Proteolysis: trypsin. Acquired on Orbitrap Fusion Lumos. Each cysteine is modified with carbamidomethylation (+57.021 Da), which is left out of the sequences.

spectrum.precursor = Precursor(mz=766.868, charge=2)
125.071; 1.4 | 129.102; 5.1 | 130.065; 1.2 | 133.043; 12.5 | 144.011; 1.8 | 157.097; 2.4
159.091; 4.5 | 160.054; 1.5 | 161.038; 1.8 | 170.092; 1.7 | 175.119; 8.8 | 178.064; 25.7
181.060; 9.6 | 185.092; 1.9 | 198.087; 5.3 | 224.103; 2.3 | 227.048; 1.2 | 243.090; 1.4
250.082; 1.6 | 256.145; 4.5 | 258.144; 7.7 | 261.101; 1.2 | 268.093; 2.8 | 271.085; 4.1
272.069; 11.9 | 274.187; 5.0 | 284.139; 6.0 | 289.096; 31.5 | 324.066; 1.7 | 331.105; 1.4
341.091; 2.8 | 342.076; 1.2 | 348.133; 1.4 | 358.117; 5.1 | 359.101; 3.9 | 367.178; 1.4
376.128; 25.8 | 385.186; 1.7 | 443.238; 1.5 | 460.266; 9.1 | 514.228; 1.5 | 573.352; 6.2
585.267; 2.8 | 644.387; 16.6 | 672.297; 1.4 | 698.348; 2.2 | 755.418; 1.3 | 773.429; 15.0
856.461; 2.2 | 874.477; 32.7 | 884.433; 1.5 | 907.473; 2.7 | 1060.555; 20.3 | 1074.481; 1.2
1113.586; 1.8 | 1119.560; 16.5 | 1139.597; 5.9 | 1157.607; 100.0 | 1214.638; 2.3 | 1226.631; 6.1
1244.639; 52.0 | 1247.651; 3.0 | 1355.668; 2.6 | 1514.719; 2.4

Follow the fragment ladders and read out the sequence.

Precursor m/z 766.868 at 2+ works out to 1531.721 Da neutral mass.

From a start of water plus a proton (19.018), the y ions read from the C-terminal end:
y1 175.119: +156.101 = R
y2 274.187: +99.068 = V
y3 460.266: +186.079 = W
y4 573.352: +113.086 = L/I
y5 644.387: +71.035 = A
y6 773.429: +129.042 = E
y7 874.477: +101.048 = T
y8 1060.555: +186.078 = W
y9 1157.607: +97.052 = P
y10 1244.639: +87.032 = S
MH+ minus the last y ion: 288.09 = a gap that may be C(+57.02) + Q (this step gives no order)

The b-ion series, read from the N-terminus, with a start of 1.007 (one proton):
b2 289.096: +288.089 = a gap that may be C(+57.02) + Q (this step gives no order)
b3 376.128: +87.032 = S

These steps get as far as [gap 288.089]SPWTEALWVR, leaving the gaps open. L stands for leucine or isoleucine, which have the same mass.

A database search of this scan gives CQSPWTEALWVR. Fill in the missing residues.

C[Carbamidomethyl]Q accounts for the 288.089 gap (calc. 288.089).
The peptide's calculated mass is 1531.724 Da.

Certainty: 99%
Interpreted peaks:
mz,ion
175.12,y1
274.19,y2
460.27,y3
573.35,y4
644.39,y5
773.43,y6
874.48,y7
1060.56,y8
1157.61,y9
1244.64,y10
289.10,b2
376.13,b3
443.24,y3-17
755.42,y6-18
856.46,y7-18
1139.60,y9-18
1226.63,y10-18
1355.67,y11-17
271.09,b2-18
272.07,b2-17
358.12,b3-18
359.10,b3-17
133.04,a1
261.10,a2
348.13,a3
157.10,internal-SP-28
185.09,internal-SP
256.15,internal-PW-28
284.14,internal-PW
367.18,internal-PWT-18
385.19,internal-PWT
514.23,internal-PWTE
585.27,internal-PWTEA
698.35,internal-PWTEAL
159.09,immonium W